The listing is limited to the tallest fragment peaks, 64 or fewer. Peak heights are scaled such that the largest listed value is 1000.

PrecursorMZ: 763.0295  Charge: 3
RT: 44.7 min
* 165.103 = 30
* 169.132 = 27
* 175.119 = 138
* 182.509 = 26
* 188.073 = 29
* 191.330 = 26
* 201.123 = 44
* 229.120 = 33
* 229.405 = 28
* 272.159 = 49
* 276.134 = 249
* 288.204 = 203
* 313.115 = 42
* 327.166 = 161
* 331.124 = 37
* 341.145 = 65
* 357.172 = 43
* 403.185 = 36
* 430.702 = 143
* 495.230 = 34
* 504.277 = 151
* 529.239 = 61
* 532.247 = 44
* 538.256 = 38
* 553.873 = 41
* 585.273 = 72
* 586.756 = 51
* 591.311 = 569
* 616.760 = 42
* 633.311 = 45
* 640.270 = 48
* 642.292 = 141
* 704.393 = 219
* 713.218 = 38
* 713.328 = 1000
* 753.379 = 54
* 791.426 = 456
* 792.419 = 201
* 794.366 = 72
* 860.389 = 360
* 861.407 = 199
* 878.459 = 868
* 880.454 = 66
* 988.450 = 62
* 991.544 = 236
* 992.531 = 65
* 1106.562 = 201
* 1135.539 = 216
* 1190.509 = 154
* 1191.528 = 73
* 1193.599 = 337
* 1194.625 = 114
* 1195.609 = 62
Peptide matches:
  (+42.01)-MEQM(+15.99)LGAFQSDLSSISSEIR, low
  (+42.01)-M(+15.99)EQMLGAFQSDLSSISSEIR, very low
Same sequence; the site is what is uncertain.
Protein: Vacuolar protein sorting-associated protein 52 homolog (VPS52, Q8N1B4) | Position in protein: 126-145 | Precursor neutral mass: 2286.067 Da
What each peak is, taking the likeliest candidate: 878.459 is y8 | 591.311 is y5 | 791.426 is y7 | 1193.599 is y11 | 276.134 is internal FQ | 991.544 is y9 | 704.393 is y6 | 288.204 is y2 | 1106.562 is y10 | 504.277 is y4 | 175.119 is y1 | 201.123 is internal LS | 313.115 is internal QSD-H2O | 331.124 is internal QSD | 403.185 is internal SDLS | 229.120 is internal DL

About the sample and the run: The material is from Homo sapiens. Recorded for this sample: run type: fraction series; strain: Hep3B; material: cells; health: hepatocellular carcinoma; method: Q Exactive, data-dependent LC-MS/MS; fraction: fraction 8. Peptide fragmentation: HCD.